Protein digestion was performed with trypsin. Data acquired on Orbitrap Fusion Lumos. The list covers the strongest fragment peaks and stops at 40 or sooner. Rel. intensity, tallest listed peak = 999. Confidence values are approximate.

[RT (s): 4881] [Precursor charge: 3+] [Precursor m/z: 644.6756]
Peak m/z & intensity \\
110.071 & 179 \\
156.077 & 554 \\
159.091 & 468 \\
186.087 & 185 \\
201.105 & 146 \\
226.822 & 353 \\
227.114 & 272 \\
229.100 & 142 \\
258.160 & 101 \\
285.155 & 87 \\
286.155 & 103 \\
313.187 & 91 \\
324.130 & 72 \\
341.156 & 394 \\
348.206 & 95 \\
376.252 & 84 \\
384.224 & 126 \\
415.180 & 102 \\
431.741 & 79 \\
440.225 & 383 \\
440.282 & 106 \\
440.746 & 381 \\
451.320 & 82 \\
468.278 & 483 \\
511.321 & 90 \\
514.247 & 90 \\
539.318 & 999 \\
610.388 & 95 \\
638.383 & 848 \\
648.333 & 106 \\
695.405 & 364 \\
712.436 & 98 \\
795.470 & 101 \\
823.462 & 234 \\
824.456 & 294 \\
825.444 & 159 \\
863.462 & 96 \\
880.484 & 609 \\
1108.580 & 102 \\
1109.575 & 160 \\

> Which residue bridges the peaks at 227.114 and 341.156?
The gap is 114.042, which matches asparagine (N), residue mass 114.043.

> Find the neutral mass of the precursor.
The calculation (m/z − 1.00728) × 3 returns 1931.005 Da.

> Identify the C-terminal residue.
Histidine, H.

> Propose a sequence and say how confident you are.
1) (tmtpro)-YAVGQGPMWVVVNAH (99%)

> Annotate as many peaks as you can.
110.071 Imm-H; 156.077 y1; 159.091 Imm-W; 186.087 int GQ; 201.105 int PM-CO; 227.114 y2; 229.100 int PM; 258.160 int WV-CO; 285.155 int VGQ; 286.155 int WV; 313.187 int VVN; 324.130 y3-NH3; 341.156 y3; 384.224 int VVNA; 415.180 int PMW; 440.225 y4; 440.282 a1; 468.278 b1; 511.321 a2; 514.247 int PMWV; 539.318 b2; 610.388 a3; 638.383 b3; 695.405 b4; 795.470 a5; 823.462 b5; 863.462 b6-NH3; 880.484 b6; 1108.580 b8

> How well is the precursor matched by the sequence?
Calc. m/z 644.6756, error +0.1 ppm.